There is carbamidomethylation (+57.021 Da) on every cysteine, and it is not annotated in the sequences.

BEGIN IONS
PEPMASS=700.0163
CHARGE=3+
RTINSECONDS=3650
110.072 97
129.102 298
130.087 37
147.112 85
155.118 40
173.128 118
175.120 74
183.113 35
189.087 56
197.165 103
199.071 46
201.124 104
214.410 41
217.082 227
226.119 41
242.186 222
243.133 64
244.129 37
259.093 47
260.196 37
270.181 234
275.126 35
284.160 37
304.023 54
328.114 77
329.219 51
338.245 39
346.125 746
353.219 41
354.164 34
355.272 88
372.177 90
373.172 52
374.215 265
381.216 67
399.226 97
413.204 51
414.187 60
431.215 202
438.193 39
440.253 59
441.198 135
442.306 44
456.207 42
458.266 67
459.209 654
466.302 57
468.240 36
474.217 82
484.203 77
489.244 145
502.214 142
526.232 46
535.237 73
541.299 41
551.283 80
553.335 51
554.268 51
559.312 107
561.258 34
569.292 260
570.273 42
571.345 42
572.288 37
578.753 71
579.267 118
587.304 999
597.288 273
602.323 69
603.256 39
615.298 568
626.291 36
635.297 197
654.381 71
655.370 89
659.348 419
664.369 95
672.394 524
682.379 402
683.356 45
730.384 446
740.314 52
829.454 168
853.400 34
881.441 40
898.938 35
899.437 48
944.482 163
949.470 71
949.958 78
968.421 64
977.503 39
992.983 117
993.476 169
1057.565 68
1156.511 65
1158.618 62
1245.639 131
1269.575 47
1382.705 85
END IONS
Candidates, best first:
- ISTGGYHHSTLDVAGLDAQR | 99%
Mods: none
Mass error: +1.5 ppm
Intensity explained: 27%
Bonds covered: 15 of 19
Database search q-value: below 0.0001
From protein: Outer membrane protein (HCBAA847_1133, A0AAI8QH29)
Location: 259-278
Protein's organism: Helicobacter cinaedi
Measured neutral mass: 2097.027 Da
Fragment matches:
- 175.120: y1
- 374.215: y3
- 489.244: y4
- 602.323: y5
- 659.348: y6
- 730.384: y7
- 829.454: y8
- 944.482: y9
- 1057.565: y10
- 1158.618: y11
- 1245.639: y12
- 1382.705: y13
- 898.938: y17 2+
- 949.470: y18 2+
- 992.983: y19 2+
- 201.124: b2
- 853.400: b8
- 1269.575: b12
- 635.297: b12 2+
- 183.113: b2-H2O
- 284.160: b3-H2O
- 561.258: b6-H2O
- 626.291: b12-H2O 2+
- 173.128: a2
- 399.226: LDVA internal
- 438.193: YHH internal
- 110.072: imm. H
- 899.437: y17 2+ isotope
- 993.476: y19 2+ isotope

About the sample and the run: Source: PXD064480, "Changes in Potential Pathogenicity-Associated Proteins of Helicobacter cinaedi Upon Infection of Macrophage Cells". Origin (species): Helicobacter cinaedi CCUG 18818 = ATCC BAA-847. Conditions of this sample: strain: ATCC BAA-847. The sample was digested using trypsin. Run on Q Exactive HF.